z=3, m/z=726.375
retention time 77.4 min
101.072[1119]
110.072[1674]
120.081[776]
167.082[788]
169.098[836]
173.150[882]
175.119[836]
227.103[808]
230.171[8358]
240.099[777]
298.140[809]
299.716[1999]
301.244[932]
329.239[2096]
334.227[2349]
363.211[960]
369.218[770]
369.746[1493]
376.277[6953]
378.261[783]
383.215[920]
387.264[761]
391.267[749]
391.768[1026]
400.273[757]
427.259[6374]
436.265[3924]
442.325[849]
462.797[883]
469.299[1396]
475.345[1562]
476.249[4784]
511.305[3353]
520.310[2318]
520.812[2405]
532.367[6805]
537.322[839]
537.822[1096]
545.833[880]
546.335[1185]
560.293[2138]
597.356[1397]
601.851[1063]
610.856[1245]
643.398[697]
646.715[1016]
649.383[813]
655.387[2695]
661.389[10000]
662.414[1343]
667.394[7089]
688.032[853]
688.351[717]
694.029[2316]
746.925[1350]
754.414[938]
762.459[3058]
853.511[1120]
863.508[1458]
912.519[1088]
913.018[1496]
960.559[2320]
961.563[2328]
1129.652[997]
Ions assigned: whole tag at 230.171, b3++ at 299.716, a1 at 301.244, b1 at 329.239, b4-H3PO4++ at 334.227, b5-H3PO4++ at 369.746, y1 at 376.277, b4++ at 383.215, b6-H3PO4++ at 427.259, b2 at 442.325, y2 at 475.345, b6++ at 476.249, y3 at 532.367, b8-H3PO4++ at 560.293, y4-H2O at 643.398, y5 at 762.459, b6-H3PO4 at 853.511, y6 at 863.508, y7 at 960.559, y7 M+1 at 961.563
Hits:
1. (+229.16)-VIRS(+79.97)ADVS(+79.97)PTTEGVK(+229.16), probability 0.99
Modified residues: a TMT 6/10/11-plex tag on the N-terminus, phosphorylation on S4, phosphorylation on S8 and a TMT 6/10/11-plex tag on K15
Monoisotopic mass: 2176.0948 Da
Share of listed intensity explained: 46%
Cleavages seen: 11 of 14
Neutral mass: 2176.103 Da
Stretches of unproven order: A5-D6, V7-S8, T11-E12

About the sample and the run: Species sampled: Mus musculus. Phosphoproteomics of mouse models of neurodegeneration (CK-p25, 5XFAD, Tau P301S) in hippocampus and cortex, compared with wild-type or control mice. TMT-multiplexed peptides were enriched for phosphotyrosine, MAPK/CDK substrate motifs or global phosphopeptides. Experimental condition: method: TMT labelled, phosphopeptide enrichment, LC-MS/MS. Proteins were proteolysed with trypsin. Fragmented using HCD.